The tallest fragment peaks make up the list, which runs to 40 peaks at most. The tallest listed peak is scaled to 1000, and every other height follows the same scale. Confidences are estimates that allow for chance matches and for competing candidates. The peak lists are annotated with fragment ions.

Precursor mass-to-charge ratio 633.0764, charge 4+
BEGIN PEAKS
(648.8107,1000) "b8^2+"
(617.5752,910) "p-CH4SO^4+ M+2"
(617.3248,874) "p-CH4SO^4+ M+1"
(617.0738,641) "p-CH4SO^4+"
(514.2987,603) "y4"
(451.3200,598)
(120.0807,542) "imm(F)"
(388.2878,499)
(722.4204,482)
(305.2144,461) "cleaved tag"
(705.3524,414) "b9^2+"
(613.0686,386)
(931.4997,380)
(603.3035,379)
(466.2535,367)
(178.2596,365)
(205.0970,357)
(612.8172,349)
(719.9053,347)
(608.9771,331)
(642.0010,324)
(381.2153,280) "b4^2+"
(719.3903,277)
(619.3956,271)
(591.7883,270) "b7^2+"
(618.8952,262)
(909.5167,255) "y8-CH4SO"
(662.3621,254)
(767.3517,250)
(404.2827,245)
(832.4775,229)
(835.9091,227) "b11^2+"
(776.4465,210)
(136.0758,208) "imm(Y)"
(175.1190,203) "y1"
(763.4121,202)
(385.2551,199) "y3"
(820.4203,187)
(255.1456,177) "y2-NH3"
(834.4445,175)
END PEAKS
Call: (tmtpro)-ARNDEYENLFNM(ox)VVEIPR [99%]
PTMs: a TMTpro tag on the N-terminus and oxidation on M12; Elemental formula: C104[13C]7H174N28[15N]2O35S; Error: +4.4 ppm; Explained intensity: 48%; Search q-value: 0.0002; Protein match: Inorganic pyrophosphatase 2, mitochondrial (Ppa2, Q91VM9); Organism: Mus musculus; Measured neutral mass: 2528.276 Da; Order not shown by the fragments: A1-D4, E5-E7, F10-N11, M12-V14, I16-P17

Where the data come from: This sample is of Mus musculus origin. The digest was prepared with trypsin. Measured on Orbitrap Fusion Lumos (HCD).